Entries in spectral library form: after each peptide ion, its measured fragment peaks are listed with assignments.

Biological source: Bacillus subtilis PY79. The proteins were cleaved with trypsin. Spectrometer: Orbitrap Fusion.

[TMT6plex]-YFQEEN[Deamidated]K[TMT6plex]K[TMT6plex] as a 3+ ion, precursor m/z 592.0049
110.07, 2; 120.08, 2 (Imm-F); 136.08, 1 (Imm-Y); 159.13, 1;
176.16, 4; 178.23, 2; 188.16, 4; 199.20, 1;
230.17, 25 (cleaved tag); 248.18, 2; 259.27, 100; 315.26, 2;
365.24, 4 (a(1)); 376.28, 8 (y(1)); 393.24, 7 (b(1)); 401.78, 1;
457.30, 1; 489.31, 1 (y(4)^2); 504.37, 1; 512.31, 1 (a(2));
540.30, 3 (b(2)); 558.39, 2; 570.37, 3; 575.41, 13;
583.36, 2; 640.37, 1 (a(3)); 668.37, 4 (b(3)); 671.37, 2;
690.44, 4; 704.38, 1; 708.88, 1; 733.54, 18 (y(2));
797.41, 3 (b(4)); 808.95, 4; 818.44, 1; 819.48, 1;
848.57, 5 (y(3)); 926.45, 3 (b(5)); 944.46, 2; 948.53, 1;
981.61, 3; 1041.48, 10 (b(6)); 1216.70, 2 (y(6)-18); 1223.65, 2;
1241.61, 1; 1381.78, 2 (y(7)); 1441.74, 2; 1457.76, 7;
1459.75, 5; 1544.85, 4; 1597.86, 2; 1598.86, 4;
1615.88, 21; 1774.01, 19 (precursor)
Reliability: 99%

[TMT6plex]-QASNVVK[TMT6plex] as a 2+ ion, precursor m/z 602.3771
110.07, 4; 159.13, 2; 175.12, 2; 176.16, 5;
188.16, 3; 230.17, 27 (cleaved tag); 247.20, 2; 248.18, 10;
259.27, 100; 272.17, 2; 315.26, 2; 330.23, 6 (a(1));
358.23, 11 (b(1)); 376.28, 15 (y(1)); 401.27, 2 (a(2)); 427.26, 2;
429.27, 5 (b(2)); 433.30, 2; 473.33, 2; 475.35, 7 (y(2));
484.28, 1; 484.79, 3; 488.30, 1 (a(3)); 504.34, 2;
516.30, 3 (b(3)); 520.28, 1; 532.82, 5; 538.30, 30;
553.83, 3; 554.32, 10; 562.34, 18; 562.84, 88;
570.32, 1; 574.41, 3 (y(3)); 584.25, 5; 587.43, 1;
593.37, 2 (precursor-18^2); 593.87, 4 (precursor-17^2); 630.34, 11 (b(4)); 631.34, 1;
688.46, 3 (y(4)); 701.42, 4 (a(5)); 729.41, 11 (b(5)); 775.49, 6 (y(5));
810.44, 1; 828.48, 8 (b(6)); 846.52, 10 (y(6)); 853.50, 2;
895.50, 1; 906.50, 1; 949.52, 6; 957.56, 1;
965.54, 1; 966.54, 22; 968.56, 1; 974.59, 5;
1026.71, 1; 1028.60, 7; 1045.62, 44; 1423.85, 1
Reliability: 99%

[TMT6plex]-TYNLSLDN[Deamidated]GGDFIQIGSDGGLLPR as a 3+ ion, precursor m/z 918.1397
110.07, 4; 120.08, 37 (Imm-F); 136.08, 4 (Imm-Y); 173.13, 4 (int. LS-28);
175.12, 14 (y(1)); 178.24, 6; 197.13, 4; 201.12, 3 (int. LS);
214.16, 3 (int. IQ-28); 228.13, 3 (int. NL); 230.08, 8 (int. N[Deamidated]GG); 230.17, 15 (cleaved tag);
231.06, 4 (int. DN[Deamidated]); 233.17, 3; 235.11, 5; 242.15, 5 (int. IQ);
248.18, 6; 255.15, 20 (y(2)-17); 259.27, 46; 272.17, 35 (y(2));
299.10, 3; 327.09, 3; 331.22, 10 (b(1)); 345.10, 9 (int. DN[Deamidated]GG);
376.28, 7; 385.26, 12 (y(3)); 395.72, 6; 442.12, 4;
459.22, 5; 460.13, 12; 469.20, 5; 487.22, 3;
494.28, 12 (b(2)); 572.31, 4; 573.21, 3; 580.33, 4 (a(3));
608.33, 45 (b(3)); 612.38, 65 (y(6)); 693.42, 19 (a(4)); 721.41, 49 (b(4));
727.41, 8 (y(7)); 780.44, 5 (a(5)); 790.43, 27 (b(5)-18); 803.46, 5;
808.44, 58 (b(5)); 814.44, 15 (y(8)); 853.45, 4 (y(9)-18); 871.47, 100 (y(9));
893.53, 3 (a(6)); 903.52, 13 (b(6)-18); 921.53, 28 (b(6)); 963.51, 3;
984.55, 50 (y(10)); 1036.55, 42 (b(7)); 1094.60, 5 (y(11)-18); 1095.59, 21 (y(11)-17);
1112.61, 34 (y(11)); 1151.58, 23 (b(8)); 1208.60, 6 (b(9)); 1225.69, 10 (y(12));
1362.65, 6 (b(11)-18); 1380.65, 42 (b(11)); 1527.72, 8 (b(12)); 1625.88, 5
Reliability: 99%

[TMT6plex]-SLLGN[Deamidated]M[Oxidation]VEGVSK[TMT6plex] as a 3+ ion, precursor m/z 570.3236
102.06, 2 (Imm-E); 110.07, 6; 120.08, 2; 136.08, 7;
166.05, 3; 173.06, 2 (int. GN[Deamidated]); 176.16, 4; 201.12, 2 (int. VE-28);
229.12, 2 (int. VE); 230.17, 29 (cleaved tag); 240.14, 2; 248.18, 8;
256.09, 2; 259.27, 75; 263.07, 4 (int. N[Deamidated]M[Oxidation]); 286.14, 3 (int. LGN[Deamidated]);
317.20, 6 (b(1)); 320.09, 7 (int. GN[Deamidated]M[Oxidation]); 376.28, 85 (y(1)); 386.26, 2;
402.29, 4 (a(2)); 430.29, 23 (b(2)); 433.30, 2; 463.31, 60 (y(2));
473.33, 27; 483.31, 2; 489.36, 2; 513.79, 2;
514.28, 3; 515.38, 3 (a(3)); 543.37, 31 (b(3)); 552.37, 5;
562.38, 10 (y(3)); 600.39, 17 (b(4)); 611.33, 8; 617.42, 6;
619.40, 49 (y(4)); 643.44, 2; 669.42, 5; 687.42, 2 (a(5));
714.42, 2; 715.42, 100 (b(5)); 725.44, 4; 730.43, 10 (y(5)-18);
743.45, 5; 748.44, 22 (y(5)); 752.45, 2; 754.47, 2;
770.46, 3; 798.46, 22 (b(6)-64); 823.51, 2; 847.51, 5 (y(6));
851.52, 16; 862.46, 47 (b(6)); 869.53, 20; 897.53, 3 (b(7)-64);
933.53, 2 (a(7)); 961.52, 4 (b(7)); 982.58, 3; 998.57, 2;
1008.56, 2; 1083.59, 4 (b(9)-64); 1090.57, 2 (b(8)); 1147.59, 4 (b(9))
Reliability: 99%

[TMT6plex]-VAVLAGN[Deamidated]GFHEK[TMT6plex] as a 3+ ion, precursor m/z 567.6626
110.07, 56 (Imm-H); 115.09, 15; 120.08, 14 (Imm-F); 136.08, 26;
143.08, 7; 175.12, 5; 176.16, 4; 178.23, 3;
188.16, 3; 230.17, 31 (cleaved tag); 235.12, 5; 248.18, 34;
249.16, 11; 256.17, 3; 259.27, 100; 267.11, 3 (int. HE);
277.16, 3; 301.24, 5 (a(1)); 329.24, 9 (b(1)); 359.21, 4;
376.28, 31 (y(1)); 400.28, 18 (b(2)); 433.30, 10; 437.72, 3;
458.28, 5; 471.35, 4 (a(3)); 487.31, 5 (y(2)-18); 499.35, 33 (b(3));
505.32, 41 (y(2)); 534.35, 4; 606.36, 4; 609.31, 6;
612.43, 25 (b(4)); 621.35, 5; 642.38, 50 (y(3)); 683.47, 13 (b(5));
692.39, 4; 740.49, 6 (b(6)); 789.44, 4 (y(4)); 846.47, 11 (y(5));
855.52, 15 (b(7)); 912.54, 19 (b(8)); 969.44, 8; 1018.52, 8 (y(7));
1031.61, 9 (a(9)); 1059.61, 8 (b(9)); 1074.70, 3; 1089.56, 8 (y(8));
1103.69, 5; 1133.74, 5; 1178.65, 4; 1212.76, 4;
1236.68, 4; 1478.78, 4; 1542.84, 3; 1593.90, 7;
1619.88, 4; 1636.90, 14; 1692.86, 4; 1700.98, 8 (precursor);
1769.84, 5; 1829.91, 8; 1926.96, 10; 2236.10, 10
Reliability: 99%